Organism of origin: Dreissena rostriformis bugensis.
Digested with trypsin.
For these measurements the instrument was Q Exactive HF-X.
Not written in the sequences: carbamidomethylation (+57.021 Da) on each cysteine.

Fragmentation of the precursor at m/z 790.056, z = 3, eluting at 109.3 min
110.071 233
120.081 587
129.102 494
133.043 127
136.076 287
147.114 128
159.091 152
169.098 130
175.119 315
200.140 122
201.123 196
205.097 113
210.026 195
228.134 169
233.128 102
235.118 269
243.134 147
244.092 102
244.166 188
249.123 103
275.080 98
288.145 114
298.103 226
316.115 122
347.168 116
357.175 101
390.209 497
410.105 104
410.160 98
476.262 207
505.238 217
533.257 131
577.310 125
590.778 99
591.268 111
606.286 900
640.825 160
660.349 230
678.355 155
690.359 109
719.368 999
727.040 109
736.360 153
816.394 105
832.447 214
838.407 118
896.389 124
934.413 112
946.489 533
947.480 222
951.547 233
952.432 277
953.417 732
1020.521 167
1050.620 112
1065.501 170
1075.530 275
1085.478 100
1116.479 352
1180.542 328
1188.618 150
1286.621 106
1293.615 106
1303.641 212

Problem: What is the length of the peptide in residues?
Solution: Length: 21 residues.

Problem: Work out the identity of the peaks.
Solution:
  175.119 y1 +R
  390.209 y3 +TN
  505.238 y4 +D
  606.286 y5 +T
  719.368 y6 +I
  832.447 y7 +L
  946.489 y8 +N
  1075.530 y9 +E
  1188.618 y10 +L
  1303.641 y11 +D
  235.118 b2 +HP
  476.262 b5 +AAV
  577.310 b6 +T
  678.355 b7 +T
  952.432 b9 +CN
  1065.501 b10 +L
  533.257 b10++
  1180.542 b11 +D
  590.778 b11++
  1293.615 b12 +L
  1286.621 y11-NH3
  288.145 b3-H2O
  660.349 b7-H2O
  934.413 b9-H2O
  816.394 b15-H2O++
  169.098 int. PA
  200.140 int. NL-CO
  201.123 int. VT
  228.134 int. NL
  243.134 int. LE
  244.092 int. EN
  275.080 int. CN
  357.175 int. LEN
  110.071 Imm-H
  133.043 Imm-C(cam)

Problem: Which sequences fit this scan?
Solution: HPAAVTTCNLDLENLITDTNR - high

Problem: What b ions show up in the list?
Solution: b2, b5, b6, b7, b9, b10, b11 and b12.

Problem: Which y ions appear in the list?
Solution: y1, y3, y4, y5, y6, y7, y8, y9, y10 and y11.

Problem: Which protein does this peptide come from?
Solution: Coatomer subunit gamma (DPMN_129937, A0A9D4JYQ5, Dreissena polymorpha), residues 266 to 286.

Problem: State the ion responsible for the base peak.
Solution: The ion observed at m/z 719.368 is y6. It represents the last 6 residues (ITDTNR), charge 1+.